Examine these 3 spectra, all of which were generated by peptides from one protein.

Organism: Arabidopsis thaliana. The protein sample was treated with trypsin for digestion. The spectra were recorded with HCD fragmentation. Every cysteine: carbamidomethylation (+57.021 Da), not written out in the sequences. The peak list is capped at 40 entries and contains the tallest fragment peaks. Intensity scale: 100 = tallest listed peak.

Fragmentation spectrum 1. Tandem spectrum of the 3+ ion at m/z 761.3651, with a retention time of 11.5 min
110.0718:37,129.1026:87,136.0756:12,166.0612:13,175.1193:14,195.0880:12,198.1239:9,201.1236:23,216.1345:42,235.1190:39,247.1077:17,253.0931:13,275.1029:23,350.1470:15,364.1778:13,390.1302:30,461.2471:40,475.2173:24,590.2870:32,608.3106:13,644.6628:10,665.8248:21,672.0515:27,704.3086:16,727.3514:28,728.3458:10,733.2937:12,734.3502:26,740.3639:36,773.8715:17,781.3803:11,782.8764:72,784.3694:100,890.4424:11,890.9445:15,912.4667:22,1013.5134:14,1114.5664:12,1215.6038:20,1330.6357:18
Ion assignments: 784.3694: y7, 782.8764: y14(2+), 216.1345: int SK, 461.2471: y4, 235.1190: int PH, 110.0718: imm(H), 590.2870: y5, 390.1302: b3, 727.3514: y6, 734.3502: y13(2+), 275.1029: b2, 201.1236: int IS, 912.4667: y8, 665.8248: y12(2+), 1215.6038: y11, 1330.6357: y12, 247.1077: a2, 773.8715: y14-H2O(2+), 350.1470: int PHD, 890.9445: y16(2+) M+1, 1013.5134: y9, 175.1193: y1, 253.0931: int HD, 608.3106: y11(2+), 364.1778: y6(2+), 1114.5664: y10, 136.0756: imm(Y), 195.0880: int GH, 890.4424: y16(2+), 198.1239: int SK-H2O
Ranked matches:
- (pyro)-QYDISKPHDTTTKGHETQGR - 0.99

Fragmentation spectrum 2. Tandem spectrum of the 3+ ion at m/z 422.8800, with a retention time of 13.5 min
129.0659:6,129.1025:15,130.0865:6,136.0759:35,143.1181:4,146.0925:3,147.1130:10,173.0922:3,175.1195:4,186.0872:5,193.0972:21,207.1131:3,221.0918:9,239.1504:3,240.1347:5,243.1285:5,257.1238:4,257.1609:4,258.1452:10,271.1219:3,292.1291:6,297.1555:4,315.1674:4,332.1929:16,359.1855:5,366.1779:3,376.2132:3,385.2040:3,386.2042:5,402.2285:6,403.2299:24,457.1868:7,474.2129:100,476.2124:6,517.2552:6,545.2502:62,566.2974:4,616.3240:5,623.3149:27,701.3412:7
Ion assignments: 474.2129: b4, 545.2502: b5, 136.0759: imm(Y), 623.3149: y6, 403.2299: y4, 193.0972: int GY-CO, 332.1929: y3, 129.1025: y1-H2O, 147.1130: y1, 258.1452: y2-NH3, 221.0918: int GY, 701.3412: b7, 457.1868: b4-NH3, 129.0659: int AG, 130.0865: y1-NH3, 517.2552: a5, 292.1291: int GYA, 186.0872: int GQ, 359.1855: b3, 386.2042: y4-NH3, 257.1238: int AGQ, 566.2974: y5, 257.1609: y2-H2O, 315.1674: y3-NH3, 271.1219: b2-NH3
Ranked matches:
- RMADAVGYAGQK - 0.99

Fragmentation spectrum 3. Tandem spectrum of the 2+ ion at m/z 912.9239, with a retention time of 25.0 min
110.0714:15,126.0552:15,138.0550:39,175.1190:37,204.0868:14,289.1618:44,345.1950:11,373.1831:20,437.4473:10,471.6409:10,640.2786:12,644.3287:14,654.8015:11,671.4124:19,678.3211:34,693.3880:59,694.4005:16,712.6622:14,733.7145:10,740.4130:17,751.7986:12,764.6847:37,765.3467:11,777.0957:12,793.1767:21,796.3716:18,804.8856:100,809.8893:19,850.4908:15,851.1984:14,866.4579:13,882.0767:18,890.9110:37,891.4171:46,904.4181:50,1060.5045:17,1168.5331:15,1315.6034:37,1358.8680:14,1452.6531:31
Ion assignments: 804.8856: y13(2+), 904.4181: prec-NH3(2+), 289.1618: y3, 1315.6034: y11, 175.1190: y1, 678.3211: y6, 1452.6531: y12, 373.1831: b3, 796.3716: y13-NH3(2+), 1060.5045: b8, 1168.5331: y10, 110.0714: imm(H), 640.2786: b5-NH3, 765.3467: y7
Ranked matches:
- TDRHFQFQSPYEGGR - 0.99

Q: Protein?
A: Oleosin 21.2 kDa (At5g40420, Q39165).

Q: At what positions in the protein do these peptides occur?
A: TDRHFQFQSPYEGGR (10-24), RMADAVGYAGQK (148-159), QYDISKPHDTTTKGHETQGR (176-195).

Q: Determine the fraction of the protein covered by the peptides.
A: 24% (47 of 199 residues).